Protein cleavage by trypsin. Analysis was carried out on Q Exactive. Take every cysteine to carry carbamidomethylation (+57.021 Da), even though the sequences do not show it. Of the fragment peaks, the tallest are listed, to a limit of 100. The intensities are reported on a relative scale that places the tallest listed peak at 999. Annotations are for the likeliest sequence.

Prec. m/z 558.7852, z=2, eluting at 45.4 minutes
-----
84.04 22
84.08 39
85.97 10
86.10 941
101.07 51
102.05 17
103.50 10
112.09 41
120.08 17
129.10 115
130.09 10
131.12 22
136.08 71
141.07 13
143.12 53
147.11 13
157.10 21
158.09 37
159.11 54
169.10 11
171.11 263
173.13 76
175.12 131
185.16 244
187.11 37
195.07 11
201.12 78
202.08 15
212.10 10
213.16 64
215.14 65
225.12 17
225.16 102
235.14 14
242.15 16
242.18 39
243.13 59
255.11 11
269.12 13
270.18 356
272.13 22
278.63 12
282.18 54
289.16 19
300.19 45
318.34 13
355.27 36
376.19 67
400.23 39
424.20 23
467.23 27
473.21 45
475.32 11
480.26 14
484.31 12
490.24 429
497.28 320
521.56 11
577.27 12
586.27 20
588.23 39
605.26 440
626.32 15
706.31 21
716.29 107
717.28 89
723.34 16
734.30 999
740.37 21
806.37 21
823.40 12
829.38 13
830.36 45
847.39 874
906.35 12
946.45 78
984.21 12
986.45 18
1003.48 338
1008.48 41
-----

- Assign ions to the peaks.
  734.30 -> y6, 86.10 -> Imm-L/I, 847.39 -> y7, 605.26 -> y5, 490.24 -> y4, 270.18 -> b3, 1003.48 -> y9, 171.11 -> b2, 185.16 -> int(VI-CO), 175.12 -> y1, 129.10 -> int(GV-CO), 716.29 -> y6-H2O, 717.28 -> y6-NH3, 946.45 -> y8, 376.19 -> y3, 215.14 -> int(IE-CO), 213.16 -> int(VI), 243.13 -> int(IE), 143.12 -> a2, 830.36 -> y7-NH3, 473.21 -> y4-NH3, 112.09 -> Imm-R-NH3, 242.18 -> a3, 588.23 -> y5-NH3, 158.09 -> y1-NH3, 424.20 -> y7 2+, 84.04 -> Imm-E-H2O, 272.13 -> y2-NH3, 157.10 -> int(GV), 289.16 -> y2, 986.45 -> y9-NH3, 225.12 -> int(IE-H2O), 102.05 -> Imm-E, 202.08 -> int(NS), 829.38 -> y7-H2O

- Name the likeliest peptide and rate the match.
  LGVIEDNSNR 0.99

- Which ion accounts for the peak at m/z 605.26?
  Peak m/z 605.26 -> y5: the last 5 residues (DNSNR), charge 1+.